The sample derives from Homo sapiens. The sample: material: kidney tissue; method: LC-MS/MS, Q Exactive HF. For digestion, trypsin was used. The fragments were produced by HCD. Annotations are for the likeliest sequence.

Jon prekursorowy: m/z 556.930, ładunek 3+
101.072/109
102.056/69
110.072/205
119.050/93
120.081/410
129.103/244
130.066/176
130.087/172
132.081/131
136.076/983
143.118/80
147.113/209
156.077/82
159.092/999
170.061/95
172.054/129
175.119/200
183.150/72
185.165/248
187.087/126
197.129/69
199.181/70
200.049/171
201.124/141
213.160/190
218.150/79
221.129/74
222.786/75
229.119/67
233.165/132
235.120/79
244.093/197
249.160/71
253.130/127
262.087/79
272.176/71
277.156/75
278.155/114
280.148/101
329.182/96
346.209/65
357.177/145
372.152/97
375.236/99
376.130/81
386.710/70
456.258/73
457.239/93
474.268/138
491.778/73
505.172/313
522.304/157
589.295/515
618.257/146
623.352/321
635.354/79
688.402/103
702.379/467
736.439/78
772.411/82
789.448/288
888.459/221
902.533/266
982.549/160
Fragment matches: 159.092 imm. W; 136.076 imm. Y; 589.295 y(5); 702.379 y(6); 505.172 b(4); 129.103 y(1)-H2O; 888.459 y(7); 147.113 y(1); 244.093 internal NE; 130.087 y(1)-NH3; 618.257 b(5); 357.177 internal NEL; 201.124 y(2)-NH3; 474.268 y(4); 101.072 imm. Q; 372.152 internal DQQ; 329.182 y(3)-NH3; 457.239 y(4)-NH3; 376.130 b(3); 218.150 y(2); 262.087 b(2); 277.156 internal LY; 456.258 y(4)-H2O; 249.160 internal LY-CO; 102.056 imm. E; 229.119 internal LD; 346.209 y(3)
Interpretation: C(cam)TNELYWLDQQAK
Posterior probability: 99%
Calculated monoisotopic mass: 1667.7614 Da
Cleavages seen: 11 of 12
Protein match: Periplakin (PPL, O60437)
Protein positions: 222-234
Taxon: Homo sapiens
Neutral mass: 1667.768 Da